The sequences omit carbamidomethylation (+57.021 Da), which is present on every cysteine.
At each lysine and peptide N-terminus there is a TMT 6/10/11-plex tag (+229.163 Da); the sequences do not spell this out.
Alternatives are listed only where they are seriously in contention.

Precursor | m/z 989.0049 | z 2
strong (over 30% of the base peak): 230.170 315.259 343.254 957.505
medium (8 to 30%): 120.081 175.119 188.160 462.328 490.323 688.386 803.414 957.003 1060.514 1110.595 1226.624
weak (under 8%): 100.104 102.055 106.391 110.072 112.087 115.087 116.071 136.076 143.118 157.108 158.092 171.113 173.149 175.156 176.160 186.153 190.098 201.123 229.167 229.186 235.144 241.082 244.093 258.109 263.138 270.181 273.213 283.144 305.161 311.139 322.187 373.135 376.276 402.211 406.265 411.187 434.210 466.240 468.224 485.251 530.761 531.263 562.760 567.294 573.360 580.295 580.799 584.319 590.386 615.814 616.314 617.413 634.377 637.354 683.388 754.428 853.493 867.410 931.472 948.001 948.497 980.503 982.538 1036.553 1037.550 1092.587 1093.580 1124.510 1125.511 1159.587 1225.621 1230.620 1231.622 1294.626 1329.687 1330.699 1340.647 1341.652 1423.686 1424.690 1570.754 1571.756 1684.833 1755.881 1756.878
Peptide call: LFM[Oxidation]DDQEVAVVYFR, probability 99%
Calculated monoisotopic mass: 1975.9916 Da
Precursor error: +1.8 ppm
Cleavages seen: 13 of 13
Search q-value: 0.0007
Assigned peaks:
m/z 230.17: whole tag
m/z 343.25: b1
m/z 957.51: precursor-CH4SO²⁺ 13C
m/z 315.26: a1
m/z 462.33: a2
m/z 175.12: y1
m/z 490.32: b2
m/z 957.00: precursor-CH4SO²⁺
m/z 688.39: b4-CH4SO
m/z 803.41: b5-CH4SO
m/z 1110.60: y9
m/z 120.08: immonium F
m/z 1060.51: b7-CH4SO
m/z 1226.62: y10 13C
m/z 136.08: immonium Y
m/z 853.49: y7
m/z 1225.62: y10
m/z 305.16: y2-NH3
m/z 1571.76: y13-CH4SO 13C
m/z 485.25: y3
m/z 468.22: y3-NH3
m/z 1424.69: y12-CH4SO 13C
m/z 1570.75: y13-CH4SO
m/z 158.09: y1-NH3
m/z 1423.69: y12-CH4SO
m/z 584.32: y4
m/z 1231.62: b9-CH4SO 13C
m/z 573.36: b3-CH4SO
m/z 1230.62: b9-CH4SO
m/z 754.43: y6
m/z 322.19: y2
m/z 931.47: b6-CH4SO
m/z 1159.59: b8-CH4SO
m/z 270.18: int(VAV)
m/z 1330.70: b10-CH4SO 13C
m/z 982.54: y8
m/z 1341.65: y11 13C
m/z 1125.51: b7 13C
m/z 112.09: immonium R-NH3
m/z 1340.65: y11
m/z 1124.51: b7
m/z 683.39: y5
m/z 1329.69: b10-CH4SO
m/z 867.41: b5
m/z 1092.59: y9-H2O
m/z 637.35: b3
m/z 1294.63: b9
m/z 102.06: immonium E
m/z 157.11: y1-H2O
m/z 567.29: y4-NH3
m/z 373.14: int(DQE)

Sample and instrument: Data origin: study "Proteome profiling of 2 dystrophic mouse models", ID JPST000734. The sample was sourced from Mus musculus. The protease used was trypsin. How were the spectra acquired? On Q Exactive, using HCD.